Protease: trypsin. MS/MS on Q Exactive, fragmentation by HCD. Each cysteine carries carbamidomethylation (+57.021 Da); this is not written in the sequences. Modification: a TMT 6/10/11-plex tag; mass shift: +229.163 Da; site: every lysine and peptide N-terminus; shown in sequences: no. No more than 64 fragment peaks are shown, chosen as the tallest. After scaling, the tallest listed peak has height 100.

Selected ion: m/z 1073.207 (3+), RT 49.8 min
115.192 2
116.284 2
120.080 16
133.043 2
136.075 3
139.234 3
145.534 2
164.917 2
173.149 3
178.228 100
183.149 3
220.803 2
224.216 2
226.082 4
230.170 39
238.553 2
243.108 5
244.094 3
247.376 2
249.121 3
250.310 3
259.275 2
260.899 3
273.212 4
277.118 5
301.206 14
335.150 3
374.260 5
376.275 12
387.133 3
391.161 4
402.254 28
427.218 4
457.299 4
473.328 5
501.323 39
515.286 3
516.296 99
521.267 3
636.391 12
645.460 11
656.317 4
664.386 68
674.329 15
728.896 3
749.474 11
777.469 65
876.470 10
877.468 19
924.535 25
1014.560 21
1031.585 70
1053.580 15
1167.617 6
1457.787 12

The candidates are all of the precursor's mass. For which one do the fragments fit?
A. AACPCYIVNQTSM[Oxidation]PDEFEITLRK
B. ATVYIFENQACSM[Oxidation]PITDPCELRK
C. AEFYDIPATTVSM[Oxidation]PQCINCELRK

Answer B: ATVYIFENQACSM[Oxidation]PITDPCELRK. Count of matched b and y ions: 3 for A, 13 for B and 3 for C.

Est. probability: 99%
Fragment annotation: Imm-F (120.080) | Imm-C(cam) (133.043) | Imm-Y (136.075) | internal EN-H2O (226.082) | intact tag (230.170) | internal NQ (243.108) | internal EN (244.094) | internal FE-CO (249.121) | a1 (273.212) | internal FE (277.118) | b1 (301.206) | a2 (374.260) | y1 (376.275) | internal PCE (387.133) | internal FEN (391.161) | b2 (402.254) | internal PITD (427.218) | a3 (473.328) | b3 (501.323) | y6²⁺ (516.296) | a4 (636.391) | y3 (645.460) | internal PCELR (656.317) | b4 (664.386) | a5 (749.474) | b5 (777.469) | b6 (924.535) | y6-NH3 (1014.560) | y6 (1031.585) | b7 (1053.580) | b8 (1167.617) | y10 (1457.787)